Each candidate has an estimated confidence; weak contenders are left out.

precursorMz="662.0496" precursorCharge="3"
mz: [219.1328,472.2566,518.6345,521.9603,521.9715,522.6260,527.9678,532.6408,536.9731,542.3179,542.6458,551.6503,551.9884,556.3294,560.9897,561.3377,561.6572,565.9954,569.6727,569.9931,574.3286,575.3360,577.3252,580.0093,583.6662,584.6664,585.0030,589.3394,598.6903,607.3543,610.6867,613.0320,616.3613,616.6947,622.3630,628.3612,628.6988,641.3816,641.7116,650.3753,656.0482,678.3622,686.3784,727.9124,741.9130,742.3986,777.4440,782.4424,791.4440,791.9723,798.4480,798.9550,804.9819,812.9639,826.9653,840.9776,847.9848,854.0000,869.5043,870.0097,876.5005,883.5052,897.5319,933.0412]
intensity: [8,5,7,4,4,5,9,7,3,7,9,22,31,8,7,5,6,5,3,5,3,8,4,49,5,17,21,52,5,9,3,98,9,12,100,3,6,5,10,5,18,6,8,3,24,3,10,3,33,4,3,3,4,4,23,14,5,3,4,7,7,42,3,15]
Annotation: 219.1328 y2; 472.2566 b9^2; 577.3252 b11^2; 656.0482 parent-18^3; 741.9130 b14^2; 782.4424 b15-18^2; 791.4440 b15^2; 826.9653 b16^2; 870.0097 y16^2; 883.5052 b17^2; 933.0412 b18^2
Plausible peptides:
1. ASSGLTRRNPLSNKVALVT, 0.90
Precursor error: +2.2 ppm
Explained intensity: 22%
Backbone bonds with an ion: 8 of 18
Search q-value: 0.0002
Species: Mus musculus
Measured neutral mass: 1983.127 Da
Residues the ladder does not order: A1-S3, G4-N9, P10-L11, S12-K14

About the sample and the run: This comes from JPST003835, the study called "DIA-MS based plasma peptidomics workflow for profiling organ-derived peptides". Source organism: Mus musculus. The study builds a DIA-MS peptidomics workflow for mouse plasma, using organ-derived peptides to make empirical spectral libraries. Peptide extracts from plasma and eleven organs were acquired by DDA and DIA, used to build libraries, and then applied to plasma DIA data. Recorded for this sample: material: kidney; extract: endogenous peptide extract. Enzyme field: none; sample not digested. The instrument was timsTOF HT.